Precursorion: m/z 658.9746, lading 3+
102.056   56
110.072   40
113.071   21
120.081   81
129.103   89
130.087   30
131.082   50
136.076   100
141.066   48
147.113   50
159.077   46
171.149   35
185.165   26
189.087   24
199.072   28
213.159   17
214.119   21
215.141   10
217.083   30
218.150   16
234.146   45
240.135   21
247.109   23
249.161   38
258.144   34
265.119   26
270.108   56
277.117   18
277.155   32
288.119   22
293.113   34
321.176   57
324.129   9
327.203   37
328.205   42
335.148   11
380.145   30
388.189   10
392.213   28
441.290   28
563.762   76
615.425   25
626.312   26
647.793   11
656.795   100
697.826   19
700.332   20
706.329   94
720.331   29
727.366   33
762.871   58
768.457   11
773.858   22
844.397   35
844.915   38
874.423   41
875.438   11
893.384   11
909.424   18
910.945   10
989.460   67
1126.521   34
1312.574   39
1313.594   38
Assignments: 147.113 y_1; 234.146 y_2; 321.176 y_3; 392.213 y_4; 626.312 y_6; 727.366 y_7; 874.423 y_8; 989.460 y_9; 1126.521 y_10; 563.762 y_10 2+; 1312.574 y_12; 656.795 y_12 2+; 706.329 y_13 2+; 762.871 y_14 2+; 844.397 y_15 2+; 159.077 b_2; 288.119 b_3; 129.103 y_1-H2O; 130.087 y_1-NH3; 647.793 y_12-H2O 2+; 697.826 y_13-NH3 2+; 141.066 b_2-H2O; 270.108 b_3-H2O; 131.082 a_2; 185.165 internal-LV-CO; 189.087 internal-TS; 199.072 internal-SE-H2O; 213.159 internal-LV; 217.083 internal-SE; 249.161 internal-YL-CO; 265.119 internal-EY-CO; 277.155 internal-YL; 293.113 internal-EY; 324.129 internal-GEH; 380.145 internal-SEY; 102.056 imm E; 110.072 imm H; 120.081 imm F; 136.076 imm Y
Plausible peptides: {"ASEYLVGEHDFTSFASSK": "almost certain, 99%"}
Calculated monoisotopic mass: 1973.9007 Da
Mass error: +0.6 ppm
Intensity explained: 76%
Cleavages seen: 14 of 17
Protein match: tRNA pseudouridine synthase A (truA2, Q186Z4)
Position in protein: 144-161
Species: Clostridioides difficile
Observed mass: 1973.902 Da
Order not fixed by the main ion series: A1-S2, G7-E8, S13-F14

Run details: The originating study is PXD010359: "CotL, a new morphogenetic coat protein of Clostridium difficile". Sample: Clostridioides difficile 630. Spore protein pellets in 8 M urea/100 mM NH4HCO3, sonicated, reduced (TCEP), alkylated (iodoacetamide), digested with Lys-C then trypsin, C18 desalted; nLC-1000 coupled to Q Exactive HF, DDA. Sample details: strain: 630; material: spores; extract: total spore proteins, urea 8 M. Protein cleavage by trypsin. Note that the data were acquired on Q Exactive HF with HCD fragmentation.